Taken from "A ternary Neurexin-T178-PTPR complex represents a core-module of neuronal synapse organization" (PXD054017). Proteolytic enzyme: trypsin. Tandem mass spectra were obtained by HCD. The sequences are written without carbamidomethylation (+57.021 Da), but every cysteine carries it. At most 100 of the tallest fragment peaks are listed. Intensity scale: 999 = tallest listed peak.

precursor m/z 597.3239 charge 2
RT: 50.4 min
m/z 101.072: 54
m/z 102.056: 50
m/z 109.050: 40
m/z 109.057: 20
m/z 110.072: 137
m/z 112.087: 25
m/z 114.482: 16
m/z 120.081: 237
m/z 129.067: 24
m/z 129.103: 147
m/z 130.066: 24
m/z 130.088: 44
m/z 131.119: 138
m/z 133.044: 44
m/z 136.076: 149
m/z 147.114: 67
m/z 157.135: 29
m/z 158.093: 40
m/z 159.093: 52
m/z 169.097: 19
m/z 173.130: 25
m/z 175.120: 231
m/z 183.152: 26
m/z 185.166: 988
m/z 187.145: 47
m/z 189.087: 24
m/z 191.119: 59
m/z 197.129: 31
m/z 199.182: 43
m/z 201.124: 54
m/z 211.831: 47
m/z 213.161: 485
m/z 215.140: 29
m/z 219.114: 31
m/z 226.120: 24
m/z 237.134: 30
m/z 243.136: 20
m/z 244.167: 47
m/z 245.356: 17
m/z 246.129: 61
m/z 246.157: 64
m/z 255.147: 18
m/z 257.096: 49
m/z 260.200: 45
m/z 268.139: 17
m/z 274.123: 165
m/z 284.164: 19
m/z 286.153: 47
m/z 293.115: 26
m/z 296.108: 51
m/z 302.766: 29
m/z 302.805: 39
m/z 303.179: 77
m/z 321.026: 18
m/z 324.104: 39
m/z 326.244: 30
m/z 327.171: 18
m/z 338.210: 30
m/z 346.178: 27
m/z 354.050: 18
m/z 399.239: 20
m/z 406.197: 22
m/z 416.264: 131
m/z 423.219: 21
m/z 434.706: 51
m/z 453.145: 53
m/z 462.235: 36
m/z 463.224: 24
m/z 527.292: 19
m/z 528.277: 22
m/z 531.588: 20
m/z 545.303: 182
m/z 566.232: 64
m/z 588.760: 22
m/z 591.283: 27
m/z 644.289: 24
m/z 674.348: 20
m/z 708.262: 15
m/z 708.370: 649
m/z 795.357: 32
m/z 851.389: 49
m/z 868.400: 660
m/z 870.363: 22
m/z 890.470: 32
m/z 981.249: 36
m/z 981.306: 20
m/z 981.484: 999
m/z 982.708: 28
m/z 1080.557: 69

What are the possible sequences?
1. LVLCYEIQR: secure

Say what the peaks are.
981.484 (y7), 185.166 (a2), 868.400 (y6), 708.370 (y5), 213.161 (b2), 175.120 (y1), 545.303 (y4), 274.123 (internal LC), 136.076 (immonium Y), 416.264 (y3), 303.179 (y2), 1080.557 (y8), 566.232 (internal LCYE), 246.129 (internal LC-CO), 101.072 (immonium Q), 453.145 (internal CYE), 434.706 (y6 2+), 296.108 (internal CY-CO), 102.056 (immonium E), 286.153 (y2-NH3), 133.044 (immonium C(cam)), 158.093 (y1-NH3), 324.104 (internal CY), 326.244 (b3), 215.140 (internal EI-CO), 346.178 (y5-NH3 2+), 293.115 (internal YE), 112.087 (immonium R-NH3), 406.197 (internal YEI), 528.277 (y4-NH3), 243.136 (internal EI), 399.239 (y3-NH3), 527.292 (y4-H2O)

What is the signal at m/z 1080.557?
At m/z 1080.557 the ion is y8, which denotes the last 8 residues (VLCYEIQR), charge 1+.

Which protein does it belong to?
Serine/threonine-protein kinase MRCK beta (Cdc42bpb, Q7TT49, Rattus norvegicus), residues 1353 to 1361.

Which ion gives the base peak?
That peak, m/z 981.484, is y7: the last 7 residues (LCYEIQR), charge 1+.

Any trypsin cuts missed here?
Zero.